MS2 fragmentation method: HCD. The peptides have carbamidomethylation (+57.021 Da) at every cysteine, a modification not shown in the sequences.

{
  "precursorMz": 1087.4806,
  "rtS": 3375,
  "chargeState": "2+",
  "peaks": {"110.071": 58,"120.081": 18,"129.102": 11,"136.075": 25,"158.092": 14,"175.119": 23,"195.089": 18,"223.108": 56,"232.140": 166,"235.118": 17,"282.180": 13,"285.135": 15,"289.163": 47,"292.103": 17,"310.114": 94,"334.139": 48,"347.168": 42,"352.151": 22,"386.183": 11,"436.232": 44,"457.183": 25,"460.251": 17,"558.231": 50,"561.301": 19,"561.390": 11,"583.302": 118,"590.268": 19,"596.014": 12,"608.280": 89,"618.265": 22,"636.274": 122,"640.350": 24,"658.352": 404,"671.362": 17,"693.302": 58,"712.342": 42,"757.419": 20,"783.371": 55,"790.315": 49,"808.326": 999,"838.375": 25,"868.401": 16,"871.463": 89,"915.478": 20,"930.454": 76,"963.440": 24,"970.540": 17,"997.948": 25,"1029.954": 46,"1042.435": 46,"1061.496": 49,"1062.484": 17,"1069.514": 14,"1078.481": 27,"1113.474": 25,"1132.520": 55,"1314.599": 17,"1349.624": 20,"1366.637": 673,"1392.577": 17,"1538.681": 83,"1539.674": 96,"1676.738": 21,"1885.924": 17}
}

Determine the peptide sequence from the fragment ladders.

Neutral precursor mass: 2172.947 Da, from m/z 1087.4806 at charge 2+.

y series (read from the C-terminus; start 19.018, water plus a proton):
y1 175.119: +156.101 = R
y2 232.140: +57.021 = G
y3 289.163: +57.023 = G
y4 436.232: +147.069 = F
y5 583.302: +147.070 = F
y6 712.342: +129.040 = E
y7 783.371: +71.029 = A
y8 930.454: +147.083 = F
y9 1061.496: +131.042 = M
y10 1132.520: +71.024 = A
y12 1366.637: +234.117 = a gap that fits A + Y, or F + S, or H + P (order open)
y14 1538.681: +172.044 = a gap that fits D + G (order open)
Between the last y ion and the whole peptide (MH+): 635.27 = a stretch that the mass alone does not identify

From the N-terminus, the b series, with one proton (1.007) as its origin:
b(n) 352.151: +351.144 = a stretch that the mass alone does not identify
b(n) 636.274: +284.123 = a gap that fits F + H (order open)
b(n) 693.302: +57.028 = G
b(n) 808.326: +115.024 = D
b(n) 1042.435: +234.109 = a gap that fits A + Y, or F + S, or H + P (order open)
b(n) 1113.474: +71.039 = A

These singly charged ions give only part of the sequence: [gap 351.144][gap 284.123]GD[gap 234.109]AMFAEFFGGR.

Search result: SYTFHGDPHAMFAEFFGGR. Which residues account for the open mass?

351.144: SYT, 351.143 by calculation
284.123: FH, 284.127 by calculation
234.109: PH, 234.112 by calculation
The whole peptide comes to 2172.948 Da, against 2172.947 measured.

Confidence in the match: very strong, 99%
Assignments:
mz,ion
110.071,immonium H
120.081,immonium F
136.075,immonium Y
158.092,y1-NH3
175.119,y1
195.089,int(HG)
223.108,a2
232.140,y2
235.118,int(PH)
285.135,int(FH)
289.163,y3
310.114,int(HGD)
334.139,b3-H2O
352.151,b3
386.183,int(TFH)
436.232,y4
457.183,int(FHGD)
583.302,y5
608.280,a5
618.265,b5-H2O
636.274,b5
693.302,b6
712.342,y6
783.371,y7
790.315,b7-H2O
808.326,b7
838.375,y15++
930.454,y8
1042.435,b9
1061.496,y9
1078.481,precursor-H2O++
1113.474,b10
1132.520,y10
1349.624,y12-NH3
1366.637,y12
1538.681,y14
1539.674,y14 isotope